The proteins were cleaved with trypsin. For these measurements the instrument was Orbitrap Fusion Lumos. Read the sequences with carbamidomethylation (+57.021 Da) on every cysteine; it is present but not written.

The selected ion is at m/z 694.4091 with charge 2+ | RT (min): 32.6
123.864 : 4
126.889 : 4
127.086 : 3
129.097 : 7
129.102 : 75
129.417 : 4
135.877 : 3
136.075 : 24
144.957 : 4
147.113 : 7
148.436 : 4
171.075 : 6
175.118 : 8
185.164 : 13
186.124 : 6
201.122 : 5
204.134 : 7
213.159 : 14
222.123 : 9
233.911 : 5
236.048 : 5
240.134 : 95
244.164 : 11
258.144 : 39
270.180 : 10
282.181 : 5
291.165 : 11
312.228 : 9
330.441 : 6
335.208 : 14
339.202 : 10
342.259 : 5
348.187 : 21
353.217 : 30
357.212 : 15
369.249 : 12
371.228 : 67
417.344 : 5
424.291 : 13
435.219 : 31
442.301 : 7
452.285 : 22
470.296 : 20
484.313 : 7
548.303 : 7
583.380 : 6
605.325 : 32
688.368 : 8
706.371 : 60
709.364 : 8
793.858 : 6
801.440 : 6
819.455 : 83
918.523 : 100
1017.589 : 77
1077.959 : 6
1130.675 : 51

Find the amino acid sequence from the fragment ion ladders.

The precursor, m/z 694.4091 with charge state 2+, has neutral mass 1386.804 Da.

Reading from the C-terminal end, the y series starts at water plus a proton (19.018):
y1 147.113: +128.095 = K
y2 204.134: +57.021 = G
y3 291.165: +87.031 = S
y4 348.187: +57.022 = G
y5 435.219: +87.032 = S
y6 548.303: +113.084 = L/I
y7 605.325: +57.022 = G
y8 706.371: +101.046 = T
y9 819.455: +113.084 = L/I
y10 918.523: +99.068 = V
y11 1017.589: +99.066 = V
y12 1130.675: +113.086 = L/I
The whole peptide (MH+) lies 257.14 above the last y ion, matching tentatively A + W, or E + K, or R + T, order unknown

b ions in order from the N-terminus, measured from a proton (1.007):
b2 258.144: +257.137 = tentatively E + K, or R + T, order unknown
b3 371.228: +113.084 = L/I
b4 470.296: +99.068 = V

Combined: [gap 257.137]LVVLTGLSGSGK. These steps give only the mass of each gap. L = Leu or Ile.

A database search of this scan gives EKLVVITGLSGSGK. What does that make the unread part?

257.137 Da is EK, whose residues add up to 257.138.
Total: 1386.808 Da calculated, 1386.804 Da from the precursor.

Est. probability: 99%
Assignments: 129.10 is y1-H2O+ | 147.11 is y1+ | 185.16 is internal-LV-CO | 186.12 is y2-H2O+ | 201.12 is internal-LS | 204.13 is y2+ | 213.16 is internal-LV | 240.13 is b2-H2O+ | 258.14 is b2+ | 291.17 is y3+ | 312.23 is internal-LVV | 348.19 is y4+ | 353.22 is b3-H2O+ | 371.23 is b3+ | 435.22 is y5+ | 442.30 is a4+ | 452.29 is b4-H2O+ | 470.30 is b4+ | 548.30 is y6+ | 605.33 is y7+ | 706.37 is y8+ | 801.44 is y9-H2O+ | 819.46 is y9+ | 918.52 is y10+ | 1017.59 is y11+ | 1130.68 is y12+